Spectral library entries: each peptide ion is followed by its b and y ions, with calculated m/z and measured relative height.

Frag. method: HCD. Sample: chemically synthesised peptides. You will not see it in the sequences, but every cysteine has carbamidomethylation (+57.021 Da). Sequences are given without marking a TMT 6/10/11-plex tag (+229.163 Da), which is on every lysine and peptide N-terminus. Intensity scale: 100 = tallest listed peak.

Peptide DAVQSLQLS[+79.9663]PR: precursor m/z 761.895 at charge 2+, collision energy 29
175.119	14 (y1)
272.172	100 (y2)
345.197	19 (b1)
416.234	14 (b2)
515.303	18 (b3)
643.361	14 (b4)
843.477	14 (b6)
971.536	19 (b7)
1084.620	5 (b8)

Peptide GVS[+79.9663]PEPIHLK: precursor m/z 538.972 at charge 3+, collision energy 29
313.713	100 (y3++)
370.255	4 (y4++)
376.276	37 (y1)
386.260	3 (b2)
418.781	95 (y5++)
483.303	2 (y6++)
489.360	59 (y2)
531.829	68 (y7++)
553.258	8 (b3)
563.778	19 (b8++)
620.320	3 (b9++)
626.419	40 (y3)
739.503	6 (y4)
779.354	42 (b5)
836.556	7 (y5)
989.491	9 (b7)

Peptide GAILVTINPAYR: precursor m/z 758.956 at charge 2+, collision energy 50
175.119	50 (y1)
287.192	68 (b1)
338.182	7 (y2)
358.229	100 (b2)
471.313	74 (b3)
506.272	12 (y4)
584.397	53 (b4)
620.315	2 (y5)
683.465	17 (b5)
784.513	7 (b6)